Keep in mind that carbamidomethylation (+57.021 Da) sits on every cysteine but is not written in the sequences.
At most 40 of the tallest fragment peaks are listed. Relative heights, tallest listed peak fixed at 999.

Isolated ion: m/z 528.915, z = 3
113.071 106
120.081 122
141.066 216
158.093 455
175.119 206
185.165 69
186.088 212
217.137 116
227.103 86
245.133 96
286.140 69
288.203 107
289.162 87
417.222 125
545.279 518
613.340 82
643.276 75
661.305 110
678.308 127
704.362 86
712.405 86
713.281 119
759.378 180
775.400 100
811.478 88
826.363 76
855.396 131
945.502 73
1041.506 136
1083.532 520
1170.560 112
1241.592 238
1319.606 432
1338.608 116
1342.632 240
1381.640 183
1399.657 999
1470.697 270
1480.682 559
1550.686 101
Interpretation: NAGTAEFLVDQQNR and a sodium ion in place of a proton (+21.982 Da), position not fixed by the fragments - 90%
Protein match: Pyruvate carboxylase (SMACR_05967, A0A8S8ZUM7) | Protein positions: 293-306 | Species: Sordaria macrospora
Marked peaks: 175.119 [y1 +R], 289.162 [y2 +N], 417.222 [y3 +Q], 545.279 [y4 +Q], 759.378 [y6 +VD], 1170.560 [y9 +E(na)FL], 1241.592 [y10 +A], 1342.632 [y11 +T], 1399.657 [y12 +G], 1470.697 [y13 +A], 186.088 [b2 +NA], 713.281 [b7], 826.363 [b8 +L], 643.276 [y5-NH3], 1381.640 [y12-H2O], 158.093 [a2], 120.081 [imm F]

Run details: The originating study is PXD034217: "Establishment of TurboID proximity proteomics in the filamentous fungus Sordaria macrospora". The sample is from Sordaria macrospora. Sample conditions: material: mycelium; medium: Sordaria Westergaard's medium with 50 nM biotin and 40 mg/L arginine; time: 4 days growth; treatment: biotin boost 10 µM, 30 min; extract: biotin affinity purification (Strep-Tactin). Proteolysis was carried out with trypsin. MS used: Q Exactive HF. Where isotope peaks gave a fragment's charge, it was converted to its singly charged m/z.